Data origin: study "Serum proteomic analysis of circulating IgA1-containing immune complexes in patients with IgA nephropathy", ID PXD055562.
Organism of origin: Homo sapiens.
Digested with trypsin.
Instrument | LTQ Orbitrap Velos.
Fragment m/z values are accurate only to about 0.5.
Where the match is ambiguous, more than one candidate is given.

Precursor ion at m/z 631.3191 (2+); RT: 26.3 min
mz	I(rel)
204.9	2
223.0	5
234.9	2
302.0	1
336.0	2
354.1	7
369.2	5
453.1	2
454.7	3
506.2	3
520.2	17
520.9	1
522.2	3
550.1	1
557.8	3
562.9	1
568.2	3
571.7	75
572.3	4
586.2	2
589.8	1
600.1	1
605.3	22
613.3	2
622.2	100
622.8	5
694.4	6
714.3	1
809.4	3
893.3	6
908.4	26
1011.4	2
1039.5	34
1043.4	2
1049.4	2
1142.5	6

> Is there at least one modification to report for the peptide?
Modifications to report: none.

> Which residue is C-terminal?
Threonine, symbol T.

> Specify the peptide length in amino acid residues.
11 amino acid residues.

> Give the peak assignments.
622.2,precursor-H2O++
571.7,b(10)++
1039.5,b(9)
908.4,b(8)
520.2,b(9)++
354.1,y(3)
893.3,y(8)
694.4,b(6)
1142.5,b(10)
223.0,y(2)
369.2,b(3)
809.4,b(7)
454.7,b(8)++
568.2,y(5)
453.1,y(4)
550.1,y(5)-H2O

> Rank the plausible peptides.
  LVRPEVDVMCT [0.99]

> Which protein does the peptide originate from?
Albumin (ALB, P02768), residues 139 to 149.

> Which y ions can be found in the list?
y2, y3, y4, y5 and y8.